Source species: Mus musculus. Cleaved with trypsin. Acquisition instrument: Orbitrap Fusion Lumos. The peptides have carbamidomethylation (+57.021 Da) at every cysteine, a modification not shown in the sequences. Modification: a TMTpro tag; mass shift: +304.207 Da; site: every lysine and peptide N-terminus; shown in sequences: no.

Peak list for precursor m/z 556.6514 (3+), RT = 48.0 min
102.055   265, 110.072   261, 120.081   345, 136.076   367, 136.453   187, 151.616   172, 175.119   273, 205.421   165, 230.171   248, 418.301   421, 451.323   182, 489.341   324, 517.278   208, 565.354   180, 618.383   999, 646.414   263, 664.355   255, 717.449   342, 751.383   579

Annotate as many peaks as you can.
175.12  y(1) +R
517.28  y(4) +VNE
664.36  y(5) +F
751.38  y(6) +S
418.30  b(1) +L
489.34  b(2) +A
618.38  b(3) +E
717.45  b(4) +V
102.06  immonium E
120.08  immonium F

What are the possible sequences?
{"LAEVSISFVNER": 0.99}

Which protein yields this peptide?
E3 ubiquitin-protein ligase listerin (Ltn1, Q6A009), residues 597 to 608.

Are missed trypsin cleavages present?
None were missed.

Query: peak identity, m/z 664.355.
m/z 664.355 is labelled y(5), which refers to the last 5 residues (FVNER), charge 1+.

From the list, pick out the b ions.
b1, b2, b3 and b4.